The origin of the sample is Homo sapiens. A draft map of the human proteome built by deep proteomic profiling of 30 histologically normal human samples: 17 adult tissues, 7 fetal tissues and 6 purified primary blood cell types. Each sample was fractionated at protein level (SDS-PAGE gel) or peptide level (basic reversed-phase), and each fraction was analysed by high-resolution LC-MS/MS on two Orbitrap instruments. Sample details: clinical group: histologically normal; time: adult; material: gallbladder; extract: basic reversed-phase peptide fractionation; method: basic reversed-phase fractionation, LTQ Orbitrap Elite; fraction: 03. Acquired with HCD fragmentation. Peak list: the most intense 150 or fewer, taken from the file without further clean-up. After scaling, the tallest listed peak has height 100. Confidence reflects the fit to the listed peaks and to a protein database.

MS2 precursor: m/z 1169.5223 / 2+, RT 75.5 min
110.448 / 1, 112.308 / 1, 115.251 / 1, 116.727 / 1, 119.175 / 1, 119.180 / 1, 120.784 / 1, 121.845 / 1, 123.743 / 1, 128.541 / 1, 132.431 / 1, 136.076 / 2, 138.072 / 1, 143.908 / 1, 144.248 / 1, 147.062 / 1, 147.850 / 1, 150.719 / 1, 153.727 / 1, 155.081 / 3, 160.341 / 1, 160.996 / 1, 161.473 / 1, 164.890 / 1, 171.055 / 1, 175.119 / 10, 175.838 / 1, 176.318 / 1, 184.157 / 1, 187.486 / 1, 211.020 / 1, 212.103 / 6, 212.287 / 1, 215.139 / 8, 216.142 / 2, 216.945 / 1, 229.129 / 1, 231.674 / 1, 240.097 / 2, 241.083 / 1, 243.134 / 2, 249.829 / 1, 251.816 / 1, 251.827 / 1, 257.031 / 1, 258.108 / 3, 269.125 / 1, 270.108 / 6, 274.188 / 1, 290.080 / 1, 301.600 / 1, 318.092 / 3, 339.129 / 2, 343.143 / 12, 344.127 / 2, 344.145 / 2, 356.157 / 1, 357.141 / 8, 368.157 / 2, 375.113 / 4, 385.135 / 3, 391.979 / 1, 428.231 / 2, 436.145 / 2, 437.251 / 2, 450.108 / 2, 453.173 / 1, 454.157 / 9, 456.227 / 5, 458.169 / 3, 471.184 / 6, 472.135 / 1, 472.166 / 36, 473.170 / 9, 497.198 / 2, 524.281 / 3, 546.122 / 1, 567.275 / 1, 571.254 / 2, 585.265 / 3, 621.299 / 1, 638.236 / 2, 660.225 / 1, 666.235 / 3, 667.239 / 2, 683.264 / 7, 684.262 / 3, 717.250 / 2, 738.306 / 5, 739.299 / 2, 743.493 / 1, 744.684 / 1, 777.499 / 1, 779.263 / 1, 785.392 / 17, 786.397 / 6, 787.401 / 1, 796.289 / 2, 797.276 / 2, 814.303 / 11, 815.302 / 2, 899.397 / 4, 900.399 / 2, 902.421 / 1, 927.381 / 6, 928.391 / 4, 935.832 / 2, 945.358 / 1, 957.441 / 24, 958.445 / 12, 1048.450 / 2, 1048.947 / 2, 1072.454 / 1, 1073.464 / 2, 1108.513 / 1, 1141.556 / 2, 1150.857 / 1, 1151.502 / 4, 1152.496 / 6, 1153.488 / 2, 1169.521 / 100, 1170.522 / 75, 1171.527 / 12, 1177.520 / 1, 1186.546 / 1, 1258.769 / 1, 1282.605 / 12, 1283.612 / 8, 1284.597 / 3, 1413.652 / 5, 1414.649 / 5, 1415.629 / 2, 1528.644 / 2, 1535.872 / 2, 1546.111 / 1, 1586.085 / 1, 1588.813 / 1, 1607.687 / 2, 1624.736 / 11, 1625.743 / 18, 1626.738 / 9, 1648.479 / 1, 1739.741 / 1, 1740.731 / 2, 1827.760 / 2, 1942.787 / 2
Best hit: EIPGNSDPN(+0.98)MIPDGDFNSYVR (prob. 95%); alternatively EIPGN(+0.98)SDPNMIPDGDFNSYVR (prob. 5%)
Mods: deamidation on N9
Theoretical neutral mass: 2337.0219 Da
Precursor mass error: +3.5 ppm
Matched intensity: 45%
Cleavages seen: 14 of 20
Neutral mass: 2337.030 Da
Fragment matches (first sequence):
136.076,immonium Y
175.119,y1
215.139,a2
216.142,a2 M+1
243.134,b2
269.125,internal PGN
270.108,internal PDG
274.188,y2
344.127,internal PN(+0.98)M
356.157,internal PGNS
385.135,internal PDGD
437.251,y3
471.184,internal PGNSD
524.281,y4
585.265,y10(2+)
621.299,y5-NH3
785.392,y6
786.397,y6 M+1
787.401,y6 M+2
957.441,y8
958.445,y8 M+1
1048.450,y19(2+)
1048.947,y19(2+) M+1
1072.454,y9
1151.502,b11-H2O
1152.496,b11-NH3
1169.521,prec(2+)
1282.605,y11
1283.612,y11 M+1
1413.652,y12
1414.649,y12 M+1
1625.743,y14
1626.738,y14 M+1
1740.731,y15
1827.760,y16